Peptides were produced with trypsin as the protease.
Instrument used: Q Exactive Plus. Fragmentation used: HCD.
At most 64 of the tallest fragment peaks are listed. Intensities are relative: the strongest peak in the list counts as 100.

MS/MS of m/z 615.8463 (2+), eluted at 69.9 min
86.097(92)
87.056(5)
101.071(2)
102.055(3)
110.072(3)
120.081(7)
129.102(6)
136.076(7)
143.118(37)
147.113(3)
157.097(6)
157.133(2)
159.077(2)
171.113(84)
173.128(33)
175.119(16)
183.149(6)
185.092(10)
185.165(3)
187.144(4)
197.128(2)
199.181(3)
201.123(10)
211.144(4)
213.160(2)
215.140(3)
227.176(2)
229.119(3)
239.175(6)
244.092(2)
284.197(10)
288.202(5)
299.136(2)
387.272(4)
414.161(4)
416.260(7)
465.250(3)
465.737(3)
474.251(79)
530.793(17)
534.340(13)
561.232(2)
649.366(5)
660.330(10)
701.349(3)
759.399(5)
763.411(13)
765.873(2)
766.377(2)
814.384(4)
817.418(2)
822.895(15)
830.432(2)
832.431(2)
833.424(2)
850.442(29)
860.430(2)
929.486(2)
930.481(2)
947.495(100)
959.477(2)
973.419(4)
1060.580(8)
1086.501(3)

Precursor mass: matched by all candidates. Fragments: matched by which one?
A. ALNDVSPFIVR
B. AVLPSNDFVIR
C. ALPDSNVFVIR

Option B: AVLPSNDFVIR. Matched b and y ions per candidate: 3 for A, 13 for B and 4 for C.

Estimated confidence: 0.99
Peak assignments: 86.097 (immonium L/I); 87.056 (immonium N); 120.081 (immonium F); 143.118 (a2); 157.097 (internal PS-28); 171.113 (b2); 175.119 (y1); 183.149 (internal LP-28); 185.092 (internal PS); 185.165 (internal VL-28); 211.144 (internal LP); 213.160 (internal VL); 284.197 (b3); 288.202 (y2); 299.136 (internal PSN); 387.272 (y3); 414.161 (internal PSND); 465.250 (y8-18(2+)); 465.737 (y8-17(2+)); 474.251 (y8(2+)); 530.793 (y9(2+)); 534.340 (y4); 561.232 (internal PSNDF); 649.366 (y5); 763.411 (y6); 832.431 (y7-18); 850.442 (y7); 929.486 (y8-18); 947.495 (y8); 1060.580 (y9)